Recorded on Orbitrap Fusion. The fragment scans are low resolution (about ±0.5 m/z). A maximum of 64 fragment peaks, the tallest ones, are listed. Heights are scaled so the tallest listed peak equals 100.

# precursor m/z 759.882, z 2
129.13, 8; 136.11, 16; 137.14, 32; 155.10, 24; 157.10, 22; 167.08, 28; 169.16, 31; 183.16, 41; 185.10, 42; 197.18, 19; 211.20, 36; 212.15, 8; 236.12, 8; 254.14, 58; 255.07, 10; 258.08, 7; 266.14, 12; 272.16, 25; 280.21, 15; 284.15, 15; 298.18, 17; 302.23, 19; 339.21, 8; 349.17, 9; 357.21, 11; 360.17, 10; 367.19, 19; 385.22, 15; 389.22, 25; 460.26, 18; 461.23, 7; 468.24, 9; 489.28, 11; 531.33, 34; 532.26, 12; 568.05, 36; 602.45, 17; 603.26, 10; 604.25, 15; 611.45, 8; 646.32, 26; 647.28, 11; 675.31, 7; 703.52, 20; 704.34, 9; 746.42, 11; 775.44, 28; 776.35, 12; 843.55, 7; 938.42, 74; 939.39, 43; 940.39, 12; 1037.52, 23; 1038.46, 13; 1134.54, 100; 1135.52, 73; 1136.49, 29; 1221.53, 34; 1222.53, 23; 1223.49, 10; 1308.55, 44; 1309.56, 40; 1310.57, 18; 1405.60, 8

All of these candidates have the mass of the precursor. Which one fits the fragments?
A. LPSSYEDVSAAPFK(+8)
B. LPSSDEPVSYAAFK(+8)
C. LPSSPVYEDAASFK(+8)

LPSSPVYEDAASFK(+8), choice C. The b and y ion matches total 12 for A, 12 for B and 19 for C.

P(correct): 0.99
Assigned peaks: immonium Y (136.11); y1-18 (137.14); y1 (155.10); a2 (183.16); b2 (211.20); b3-18 (280.21); y2-18 (284.15); b3 (298.18); y2 (302.23); a4 (357.21); b4-18 (367.19); b4 (385.22); y3 (389.22); y4 (460.26); y4+i (461.23); y5 (531.33); y5+i (532.26); y10^2 (568.05); y11-18^2 (602.45); y11^2 (611.45); y6 (646.32); y6+i (647.28); y13^2 (703.52); y7 (775.44); y7+i (776.35); y8 (938.42); y8+i (939.39); y9 (1037.52); y9+i (1038.46); y10 (1134.54); y10+i (1135.52); y11 (1221.53); y11+i (1222.53); y12 (1308.55); y12+i (1309.56); y13 (1405.60)